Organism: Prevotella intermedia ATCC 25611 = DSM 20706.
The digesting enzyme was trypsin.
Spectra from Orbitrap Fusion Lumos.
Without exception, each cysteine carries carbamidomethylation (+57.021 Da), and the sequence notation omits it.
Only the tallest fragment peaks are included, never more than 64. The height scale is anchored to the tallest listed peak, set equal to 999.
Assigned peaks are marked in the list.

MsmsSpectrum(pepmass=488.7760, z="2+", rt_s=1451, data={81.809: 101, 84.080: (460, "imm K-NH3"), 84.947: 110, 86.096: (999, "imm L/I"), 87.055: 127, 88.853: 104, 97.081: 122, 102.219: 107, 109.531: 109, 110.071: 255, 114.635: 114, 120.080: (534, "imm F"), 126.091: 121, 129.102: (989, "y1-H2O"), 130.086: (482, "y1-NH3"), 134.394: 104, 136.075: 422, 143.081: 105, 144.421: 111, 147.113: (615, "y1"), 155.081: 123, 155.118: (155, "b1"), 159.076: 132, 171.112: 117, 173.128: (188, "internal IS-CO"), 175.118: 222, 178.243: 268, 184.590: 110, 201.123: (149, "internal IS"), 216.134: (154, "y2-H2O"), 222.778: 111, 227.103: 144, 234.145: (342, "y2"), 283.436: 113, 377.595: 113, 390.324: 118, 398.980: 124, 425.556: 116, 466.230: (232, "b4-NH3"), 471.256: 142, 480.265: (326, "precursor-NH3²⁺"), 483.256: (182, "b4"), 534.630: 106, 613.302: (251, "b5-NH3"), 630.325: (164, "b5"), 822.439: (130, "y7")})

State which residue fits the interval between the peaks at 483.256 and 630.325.
The two peaks differ by 147.069; this matches phenylalanine (F), residue mass 147.068.

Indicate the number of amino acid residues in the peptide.
Length: 8 residues.

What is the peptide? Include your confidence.
[Delta:H(2)C(2)]-KAEQFISK
Estimated probability: 90%